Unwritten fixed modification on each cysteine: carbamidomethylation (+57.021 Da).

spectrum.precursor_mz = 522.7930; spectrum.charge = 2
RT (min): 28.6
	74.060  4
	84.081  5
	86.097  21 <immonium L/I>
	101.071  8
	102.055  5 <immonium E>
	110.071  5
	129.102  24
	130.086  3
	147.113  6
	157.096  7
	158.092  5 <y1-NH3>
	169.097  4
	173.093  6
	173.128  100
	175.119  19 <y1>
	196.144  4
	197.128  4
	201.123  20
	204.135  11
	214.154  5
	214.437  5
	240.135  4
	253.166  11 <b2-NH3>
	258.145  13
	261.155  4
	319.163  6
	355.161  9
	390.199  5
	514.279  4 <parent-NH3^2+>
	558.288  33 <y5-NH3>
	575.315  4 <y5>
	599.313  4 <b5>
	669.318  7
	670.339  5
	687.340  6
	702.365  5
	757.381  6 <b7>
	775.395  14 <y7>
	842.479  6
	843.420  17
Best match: LRAEEASLR
Assignment confidence: almost certain, 99%
Modified residues: none
Calculated monoisotopic mass: 1043.5724 Da
Share of listed intensity explained: 29%
Cleavages seen: 5 of 8
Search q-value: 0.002
Precursor neutral mass: 1043.571 Da
Residues whose order the peaks leave open: L1-R2, A3-E4, A6-S7

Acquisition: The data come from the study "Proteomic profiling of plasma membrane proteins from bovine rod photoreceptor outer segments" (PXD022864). Species listed for the study: Bos taurus and Mus musculus. Enzyme used for proteolysis: trypsin. For these measurements the instrument was Q Exactive HF and fragmentation was done by HCD.